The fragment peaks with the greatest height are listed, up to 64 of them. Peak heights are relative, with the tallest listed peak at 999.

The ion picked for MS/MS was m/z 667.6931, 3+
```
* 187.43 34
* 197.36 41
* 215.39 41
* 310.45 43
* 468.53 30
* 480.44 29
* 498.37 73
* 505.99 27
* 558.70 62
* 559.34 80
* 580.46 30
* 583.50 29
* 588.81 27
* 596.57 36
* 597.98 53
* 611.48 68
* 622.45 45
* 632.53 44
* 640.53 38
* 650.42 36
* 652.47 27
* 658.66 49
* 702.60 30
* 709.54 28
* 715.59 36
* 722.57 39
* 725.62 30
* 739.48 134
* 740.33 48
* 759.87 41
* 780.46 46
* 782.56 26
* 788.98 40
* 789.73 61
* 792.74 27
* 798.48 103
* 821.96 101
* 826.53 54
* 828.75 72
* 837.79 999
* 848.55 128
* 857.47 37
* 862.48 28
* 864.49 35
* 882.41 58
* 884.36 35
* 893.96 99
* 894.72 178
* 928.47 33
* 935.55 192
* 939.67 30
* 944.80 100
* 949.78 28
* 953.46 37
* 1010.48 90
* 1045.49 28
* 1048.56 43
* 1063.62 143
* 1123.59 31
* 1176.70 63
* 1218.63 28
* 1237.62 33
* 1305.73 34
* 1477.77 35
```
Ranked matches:
  ITIPVD(cam)EIKSPESNFVR (medium, 70%)
  ITIPVDE(cam)IKSPESNFVR (very low, 20%)
Fragment assignments for the first candidate: 468.53 y8++ | 588.81 y10++ | 622.45 y5 | 739.48 y12++ | 788.98 y13++ | 837.79 y14++ | 848.55 y7 | 864.49 b15++ | 893.96 y15++ | 935.55 y8 | 944.80 y16++ | 1063.62 y9 | 1176.70 y10 | 1305.73 y11 | 1477.77 y12

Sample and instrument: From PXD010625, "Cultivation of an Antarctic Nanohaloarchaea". Conditions of this sample: run type: fraction series; organism: Candidatus Nanohaloarchaeum antarcticus with Halorubrum lacusprofundi (enrichment co-culture); material: cells (whole cell protein extract); extract: SDS-PAGE gel slice, in-gel trypsin digest; fraction: gel slice 52-95 kDa. Peptides were produced with trypsin as the protease. Instrument = Orbitrap Fusion Lumos. Fragment m/z values are accurate only to about 0.5.